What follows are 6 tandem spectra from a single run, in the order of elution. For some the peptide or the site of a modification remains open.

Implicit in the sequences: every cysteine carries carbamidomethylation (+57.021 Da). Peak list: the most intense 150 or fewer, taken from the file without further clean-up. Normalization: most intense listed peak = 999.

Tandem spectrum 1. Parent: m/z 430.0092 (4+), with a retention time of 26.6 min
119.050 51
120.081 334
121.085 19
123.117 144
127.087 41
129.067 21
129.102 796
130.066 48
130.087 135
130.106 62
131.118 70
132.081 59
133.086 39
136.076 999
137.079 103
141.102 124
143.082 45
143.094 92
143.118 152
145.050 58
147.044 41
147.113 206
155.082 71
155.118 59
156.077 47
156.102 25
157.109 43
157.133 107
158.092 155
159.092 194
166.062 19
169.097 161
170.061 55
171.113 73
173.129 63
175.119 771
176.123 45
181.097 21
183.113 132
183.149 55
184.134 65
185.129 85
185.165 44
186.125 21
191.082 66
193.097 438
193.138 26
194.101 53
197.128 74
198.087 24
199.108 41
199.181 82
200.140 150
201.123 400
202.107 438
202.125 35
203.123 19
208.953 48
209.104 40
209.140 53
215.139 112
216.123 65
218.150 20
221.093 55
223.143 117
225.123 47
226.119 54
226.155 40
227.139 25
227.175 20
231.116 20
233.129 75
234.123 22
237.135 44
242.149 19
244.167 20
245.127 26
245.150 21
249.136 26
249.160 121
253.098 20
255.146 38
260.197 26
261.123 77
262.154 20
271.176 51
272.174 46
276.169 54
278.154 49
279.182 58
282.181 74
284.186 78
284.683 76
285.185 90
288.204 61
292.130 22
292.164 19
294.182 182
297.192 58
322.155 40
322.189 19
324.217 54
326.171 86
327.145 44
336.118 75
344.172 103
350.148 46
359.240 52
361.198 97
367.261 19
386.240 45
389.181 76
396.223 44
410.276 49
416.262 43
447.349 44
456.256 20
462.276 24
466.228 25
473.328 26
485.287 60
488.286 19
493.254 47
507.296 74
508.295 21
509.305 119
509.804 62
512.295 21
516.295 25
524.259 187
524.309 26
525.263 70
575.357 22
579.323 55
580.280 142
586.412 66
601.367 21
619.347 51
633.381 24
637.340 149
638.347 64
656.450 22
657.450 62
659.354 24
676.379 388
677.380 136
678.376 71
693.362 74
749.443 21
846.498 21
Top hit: KPALNLIYKPYQIR, probability 99%
PTMs: none
Precursor mass error: -0.6 ppm
Matched peaks:
136.076	immonium Y
137.079	immonium Y isotope
157.109	y1-H2O
158.092	y1-NH3
175.119	y1
176.123	y1 isotope
197.128	b4-NH3++
226.155	b2
271.176	y2-NH3
279.182	b3-H2O
282.181	internal PAL
288.204	y2
297.192	b3
389.181	internal PYQ
396.223	internal PALN
410.276	b4
416.262	y3
507.296	b5-NH3
508.295	b5-NH3 isotope
509.305	internal PALNL
579.323	y4
659.354	y5-NH3
676.379	y5
677.380	y5 isotope

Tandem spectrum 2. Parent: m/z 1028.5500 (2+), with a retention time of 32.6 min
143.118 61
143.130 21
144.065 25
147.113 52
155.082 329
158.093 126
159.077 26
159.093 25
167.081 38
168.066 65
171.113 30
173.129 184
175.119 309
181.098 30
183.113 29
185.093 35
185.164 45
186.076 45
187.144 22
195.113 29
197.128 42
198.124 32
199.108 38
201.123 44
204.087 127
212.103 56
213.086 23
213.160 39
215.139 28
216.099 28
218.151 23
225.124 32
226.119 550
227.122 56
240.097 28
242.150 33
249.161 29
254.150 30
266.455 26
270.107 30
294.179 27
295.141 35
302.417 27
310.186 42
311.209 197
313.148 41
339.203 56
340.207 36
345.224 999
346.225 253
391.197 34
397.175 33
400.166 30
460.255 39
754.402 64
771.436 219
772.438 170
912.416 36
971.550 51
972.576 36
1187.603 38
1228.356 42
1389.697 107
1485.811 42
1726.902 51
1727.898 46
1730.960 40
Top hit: SLKPGALSN[+0.9840]SESIPTIDGLR, probability 75%; else SLKPGALSNSESIPTIDGLR via the M+1 peak, probability 10%
Deamidation and a 13C precursor both add about 1 Da.
Matched peaks, assuming the first:
143.118	internal GL-CO
155.082	internal PG
158.093	y1-NH3
171.113	internal GL
173.129	a2
175.119	y1
181.098	internal PT-H2O
183.113	b2-H2O
187.144	internal TI-CO
197.128	internal TI-H2O
199.108	internal PT
201.123	b2
215.139	internal TI
226.119	internal PGA
227.122	internal PGA isotope
242.150	internal GAL
311.209	b3-H2O
339.203	internal PGAL
345.224	y3
346.225	y3 isotope
460.255	y4
754.402	y7-NH3
771.436	y7
772.438	y7 isotope
971.550	y9
1389.697	y13

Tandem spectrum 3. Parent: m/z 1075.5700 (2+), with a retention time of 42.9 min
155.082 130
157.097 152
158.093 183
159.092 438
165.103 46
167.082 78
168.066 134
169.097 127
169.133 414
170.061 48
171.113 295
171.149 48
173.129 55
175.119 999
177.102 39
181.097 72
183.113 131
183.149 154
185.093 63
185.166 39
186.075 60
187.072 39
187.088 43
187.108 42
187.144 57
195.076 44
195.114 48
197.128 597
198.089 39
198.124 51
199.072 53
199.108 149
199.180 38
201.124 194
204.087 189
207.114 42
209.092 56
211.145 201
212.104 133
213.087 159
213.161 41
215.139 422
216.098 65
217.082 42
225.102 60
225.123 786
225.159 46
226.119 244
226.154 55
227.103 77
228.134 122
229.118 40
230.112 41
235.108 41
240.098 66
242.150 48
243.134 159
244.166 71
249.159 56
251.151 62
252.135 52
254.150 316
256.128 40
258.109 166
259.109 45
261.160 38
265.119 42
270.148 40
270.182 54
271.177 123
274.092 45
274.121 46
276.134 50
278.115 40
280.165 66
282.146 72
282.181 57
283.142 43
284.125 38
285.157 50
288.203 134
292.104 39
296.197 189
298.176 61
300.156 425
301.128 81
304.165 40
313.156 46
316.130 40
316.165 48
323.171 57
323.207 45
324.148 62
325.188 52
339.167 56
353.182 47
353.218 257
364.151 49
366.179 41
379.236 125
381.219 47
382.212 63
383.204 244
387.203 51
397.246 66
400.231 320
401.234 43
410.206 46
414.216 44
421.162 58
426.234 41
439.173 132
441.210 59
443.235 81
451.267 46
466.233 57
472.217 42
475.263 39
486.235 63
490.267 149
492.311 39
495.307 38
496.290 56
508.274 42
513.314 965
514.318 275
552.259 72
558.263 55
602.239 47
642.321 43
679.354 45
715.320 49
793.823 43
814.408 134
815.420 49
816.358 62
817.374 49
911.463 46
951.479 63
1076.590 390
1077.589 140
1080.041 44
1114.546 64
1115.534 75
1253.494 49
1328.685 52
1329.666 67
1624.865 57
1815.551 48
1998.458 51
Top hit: ELGVQPVVTLYHWDLPQR, probability 99%
PTMs: none
Precursor mass error: -3.1 ppm
Matched peaks:
158.093	y1-NH3
159.092	immonium W
175.119	y1
215.139	a2
225.123	b2-H2O
243.134	b2
270.182	internal LGV
282.146	b3-H2O
285.157	internal GVQ
296.197	internal PVV
300.156	b3
325.188	internal VQP
383.204	y3-NH3
397.246	internal PVVT
400.231	y3
401.234	y3 isotope
414.216	internal LYH
439.173	internal HWD
495.307	y4-H2O
496.290	y4-NH3
513.314	y4
514.318	y4 isotope
552.259	internal HWDL
602.239	internal YHWD
951.479	y7
1114.546	y8
1328.685	y10

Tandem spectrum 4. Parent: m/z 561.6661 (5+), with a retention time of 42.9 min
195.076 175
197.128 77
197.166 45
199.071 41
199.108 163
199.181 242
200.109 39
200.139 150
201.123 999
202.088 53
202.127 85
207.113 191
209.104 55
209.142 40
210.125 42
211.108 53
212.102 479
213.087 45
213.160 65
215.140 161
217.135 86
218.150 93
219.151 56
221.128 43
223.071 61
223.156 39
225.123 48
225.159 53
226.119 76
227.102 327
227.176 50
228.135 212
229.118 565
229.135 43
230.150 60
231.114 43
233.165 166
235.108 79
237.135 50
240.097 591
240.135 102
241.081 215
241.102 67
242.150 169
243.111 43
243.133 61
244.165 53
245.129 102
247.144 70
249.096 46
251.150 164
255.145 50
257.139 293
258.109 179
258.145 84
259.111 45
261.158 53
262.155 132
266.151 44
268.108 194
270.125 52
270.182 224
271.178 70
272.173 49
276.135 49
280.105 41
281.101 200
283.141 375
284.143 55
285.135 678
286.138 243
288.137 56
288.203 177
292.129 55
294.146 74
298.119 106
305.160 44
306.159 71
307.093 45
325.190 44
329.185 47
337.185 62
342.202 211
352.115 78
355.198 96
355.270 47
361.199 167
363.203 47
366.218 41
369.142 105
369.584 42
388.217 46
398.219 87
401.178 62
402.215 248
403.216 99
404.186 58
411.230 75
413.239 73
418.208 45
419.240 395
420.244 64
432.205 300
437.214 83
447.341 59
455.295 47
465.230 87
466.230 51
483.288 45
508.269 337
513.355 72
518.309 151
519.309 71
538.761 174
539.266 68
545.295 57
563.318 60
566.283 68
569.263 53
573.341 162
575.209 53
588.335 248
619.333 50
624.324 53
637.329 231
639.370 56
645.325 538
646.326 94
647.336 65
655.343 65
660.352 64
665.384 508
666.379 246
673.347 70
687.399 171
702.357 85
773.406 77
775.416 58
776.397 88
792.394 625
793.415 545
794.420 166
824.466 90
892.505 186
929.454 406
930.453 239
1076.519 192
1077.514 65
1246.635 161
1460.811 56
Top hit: EQEWDPEKPNAYAGIFHFHFWR, probability 90%
PTMs: none
Precursor mass error: +0.3 ppm
Matched peaks:
240.097	b2-H2O
241.081	b2-NH3
241.102	b2-H2O isotope
242.150	internal AGI
258.109	b2
259.111	b2 isotope
283.141	internal PNA
284.143	internal PNA isotope
292.129	internal YAG
337.185	internal PEK-H2O
355.198	internal PEK
361.199	y2
369.142	b3-H2O
398.219	internal IFH
432.205	internal FHF
465.230	y6++
508.269	y3
538.761	y7++
539.266	y7++ isotope
569.263	internal FHFH
637.329	internal PEKPNA
645.325	y4
646.326	y4 isotope
776.397	y12++
792.394	y5
929.454	y6
930.453	y6 isotope
1076.519	y7
1077.514	y7 isotope
1246.635	y9

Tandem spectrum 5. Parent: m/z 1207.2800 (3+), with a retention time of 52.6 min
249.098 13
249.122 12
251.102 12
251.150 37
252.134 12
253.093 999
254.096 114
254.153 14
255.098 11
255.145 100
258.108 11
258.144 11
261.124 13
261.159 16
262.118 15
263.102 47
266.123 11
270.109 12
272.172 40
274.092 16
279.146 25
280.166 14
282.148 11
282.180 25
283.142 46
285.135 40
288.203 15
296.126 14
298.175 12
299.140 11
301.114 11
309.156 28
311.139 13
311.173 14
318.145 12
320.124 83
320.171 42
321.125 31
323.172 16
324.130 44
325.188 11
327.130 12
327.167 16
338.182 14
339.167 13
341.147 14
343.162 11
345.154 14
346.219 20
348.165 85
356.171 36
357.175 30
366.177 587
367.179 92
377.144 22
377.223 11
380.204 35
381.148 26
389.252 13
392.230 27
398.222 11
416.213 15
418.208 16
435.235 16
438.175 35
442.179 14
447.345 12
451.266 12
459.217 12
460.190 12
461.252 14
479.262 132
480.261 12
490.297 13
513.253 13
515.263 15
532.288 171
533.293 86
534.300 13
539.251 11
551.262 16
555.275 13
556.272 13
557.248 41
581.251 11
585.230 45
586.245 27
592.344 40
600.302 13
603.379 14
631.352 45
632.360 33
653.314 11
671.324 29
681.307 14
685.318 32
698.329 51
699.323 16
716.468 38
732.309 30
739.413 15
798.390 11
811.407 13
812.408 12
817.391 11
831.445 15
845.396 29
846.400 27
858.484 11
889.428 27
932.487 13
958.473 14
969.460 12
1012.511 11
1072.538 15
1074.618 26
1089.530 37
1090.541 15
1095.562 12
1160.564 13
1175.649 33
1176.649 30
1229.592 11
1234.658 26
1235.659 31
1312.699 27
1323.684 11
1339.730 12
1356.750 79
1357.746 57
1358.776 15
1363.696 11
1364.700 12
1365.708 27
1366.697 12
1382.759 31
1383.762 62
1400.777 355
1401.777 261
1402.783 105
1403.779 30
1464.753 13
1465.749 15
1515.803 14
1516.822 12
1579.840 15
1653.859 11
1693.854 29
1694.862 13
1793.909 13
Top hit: DHILLFN[+0.9840]DAHFLMASLGAHDPQTTQELLTTLR, probability 45%; else DHILLFNDAHFLMASLGAHDPQTTQELLTTLR via the M+1 peak, probability 45%
Matched peaks, assuming the first:
251.150	internal HI
253.093	b2
254.096	b2 isotope
255.098	b2 2nd isotope
258.108	internal QE
258.144	internal SLG
261.159	internal LF
263.102	internal FN[+0.9840]
266.123	internal GAH
285.135	internal HF
288.203	y2
309.156	internal PQT-H2O
324.130	internal DAH
327.167	internal PQT
338.182	a3
341.147	internal DPQ
348.165	b3-H2O
356.171	internal AHF
366.177	b3
367.179	b3 isotope
389.252	y3
398.222	internal HFL
451.266	a4
459.217	internal QTTQ
461.252	b4-H2O
479.262	b4
480.261	b4 isotope
490.297	y4
556.272	internal PQTTQ
592.344	b5
603.379	y5
685.318	internal PQTTQE
716.468	y6
739.413	b6
969.460	b8
1074.618	y9
1175.649	y10
1176.649	y10 isotope
1382.759	y12-H2O
1383.762	y12-NH3
1400.777	y12
1401.777	y12 isotope
1402.783	y12 2nd isotope
1403.779	y12 3rd isotope
1515.803	y13

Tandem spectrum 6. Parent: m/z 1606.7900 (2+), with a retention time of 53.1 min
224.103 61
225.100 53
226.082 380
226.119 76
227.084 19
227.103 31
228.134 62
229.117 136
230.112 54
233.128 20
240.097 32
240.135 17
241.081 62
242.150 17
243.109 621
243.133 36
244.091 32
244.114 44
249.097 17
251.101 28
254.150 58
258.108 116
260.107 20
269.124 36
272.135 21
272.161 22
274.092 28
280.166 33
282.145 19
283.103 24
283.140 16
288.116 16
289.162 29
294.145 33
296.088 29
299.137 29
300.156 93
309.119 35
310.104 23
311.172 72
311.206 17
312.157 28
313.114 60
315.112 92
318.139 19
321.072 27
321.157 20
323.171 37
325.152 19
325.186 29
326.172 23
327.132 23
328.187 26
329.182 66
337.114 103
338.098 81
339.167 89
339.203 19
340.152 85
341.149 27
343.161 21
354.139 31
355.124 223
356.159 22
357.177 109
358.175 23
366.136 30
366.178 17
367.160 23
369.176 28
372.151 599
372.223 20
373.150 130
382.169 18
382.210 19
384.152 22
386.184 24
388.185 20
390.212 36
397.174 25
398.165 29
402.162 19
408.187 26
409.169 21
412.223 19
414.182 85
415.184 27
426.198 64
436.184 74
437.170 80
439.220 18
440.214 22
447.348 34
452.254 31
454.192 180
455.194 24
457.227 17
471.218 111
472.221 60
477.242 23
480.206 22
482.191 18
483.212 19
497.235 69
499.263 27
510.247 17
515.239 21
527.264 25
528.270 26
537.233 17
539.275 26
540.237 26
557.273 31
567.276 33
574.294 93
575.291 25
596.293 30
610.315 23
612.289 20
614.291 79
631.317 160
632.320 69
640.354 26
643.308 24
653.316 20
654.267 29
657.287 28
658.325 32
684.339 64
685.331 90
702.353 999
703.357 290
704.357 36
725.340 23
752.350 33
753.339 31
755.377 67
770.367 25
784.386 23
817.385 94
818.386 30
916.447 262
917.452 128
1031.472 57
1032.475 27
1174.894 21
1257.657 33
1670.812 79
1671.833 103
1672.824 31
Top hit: NQEVIDAISGAITQ[+0.9840]TPGCVLLDVDAGPSTNR, probability 75%; else NQEVIDAISGAITQTPGCVLLDVDAGPSTNR via the M+1 peak, probability 20%
Matched peaks, assuming the first:
225.100	b2-H2O
226.082	b2-NH3
226.119	internal AGP
227.084	b2-NH3 isotope
229.117	internal EV
230.112	internal QE-CO
240.097	internal QE-H2O
242.150	internal GAI
243.109	b2
244.091	internal DAG
244.114	b2 isotope
254.150	internal AIS-H2O
258.108	internal QE
260.107	internal CV
272.135	y2-NH3
272.161	internal AIS
289.162	y2
300.156	internal IDA
315.112	internal PGC
328.187	internal VID
329.182	internal AISG
339.167	internal QEV-H2O
343.161	internal VDAG
354.139	b3-H2O
355.124	b3-NH3
357.177	internal QEV
372.151	b3
390.212	y3
414.182	internal PGCV
415.184	internal PGCV isotope
454.192	b4-NH3
455.194	b4-NH3 isotope
457.227	internal EVID
471.218	b4
472.221	b4 isotope
477.242	y4
527.264	internal PGCVL
557.273	y5-NH3
567.276	b5-NH3
574.294	y5
614.291	y6-NH3
631.317	y6
632.320	y6 isotope
684.339	y7-H2O
685.331	y7-NH3
702.353	y7
703.357	y7 isotope
704.357	y7 2nd isotope
752.350	b7-H2O
753.339	b7-NH3
770.367	b7
817.385	y8
818.386	y8 isotope
916.447	y9
917.452	y9 isotope
1031.472	y10
1032.475	y10 isotope
1257.657	y12
1670.812	y16

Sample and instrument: Sampled organism(s): Homo sapiens. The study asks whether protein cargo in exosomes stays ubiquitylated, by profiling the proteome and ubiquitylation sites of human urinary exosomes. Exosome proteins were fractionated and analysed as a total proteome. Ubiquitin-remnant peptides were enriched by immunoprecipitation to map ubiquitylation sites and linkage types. The enzyme used for digestion was trypsin. Frag. method: HCD.